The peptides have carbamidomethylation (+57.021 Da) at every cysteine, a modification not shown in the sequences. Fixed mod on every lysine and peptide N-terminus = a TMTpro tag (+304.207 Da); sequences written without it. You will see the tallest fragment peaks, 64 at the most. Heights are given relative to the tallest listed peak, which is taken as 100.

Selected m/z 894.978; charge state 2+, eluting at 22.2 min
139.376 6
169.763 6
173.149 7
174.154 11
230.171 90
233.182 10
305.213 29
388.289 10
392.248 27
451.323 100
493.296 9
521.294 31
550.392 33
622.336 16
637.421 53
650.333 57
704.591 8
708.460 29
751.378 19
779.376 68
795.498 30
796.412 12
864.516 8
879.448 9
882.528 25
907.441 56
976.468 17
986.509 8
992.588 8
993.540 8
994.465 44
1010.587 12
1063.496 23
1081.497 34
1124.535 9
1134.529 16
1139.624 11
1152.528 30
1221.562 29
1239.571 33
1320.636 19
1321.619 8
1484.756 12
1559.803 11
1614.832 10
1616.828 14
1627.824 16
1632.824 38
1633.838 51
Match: SEEEQSSASVK
Assignment confidence: 99%
Competing matches: none close
Backbone bonds with an ion: 10 of 10 | Source protein: Heterogeneous nuclear ribonucleoproteins C1/C2 (Hnrnpc, Q9Z204) | Protein positions: 241-251 | Protein's organism: Mus musculus
Assignments:
* 451.323 = y1 +K
* 550.392 = y2 +V
* 637.421 = y3 +S
* 708.460 = y4 +A
* 795.498 = y5 +S
* 882.528 = y6 +S
* 1010.587 = y7 +Q
* 1139.624 = y8 +E
* 392.248 = b1 +S
* 521.294 = b2 +E
* 650.333 = b3 +E
* 779.376 = b4 +E
* 907.441 = b5 +Q
* 994.465 = b6 +S
* 1081.497 = b7 +S
* 1152.528 = b8 +A
* 1239.571 = b9 +S
* 864.516 = y6-H2O
* 992.588 = y7-H2O
* 993.540 = y7-NH3
* 976.468 = b6-H2O
* 1063.496 = b7-H2O
* 1134.529 = b8-H2O
* 1221.562 = b9-H2O
* 1320.636 = b10-H2O
* 1321.619 = b10-NH3
* 493.296 = a2
* 622.336 = a3
* 751.378 = a4
* 305.213 = tag ion

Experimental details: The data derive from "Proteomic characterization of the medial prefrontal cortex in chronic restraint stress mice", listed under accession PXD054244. The sample comes from Mus musculus. Peptides were produced with trypsin as the protease. The instrument was Orbitrap Fusion Lumos.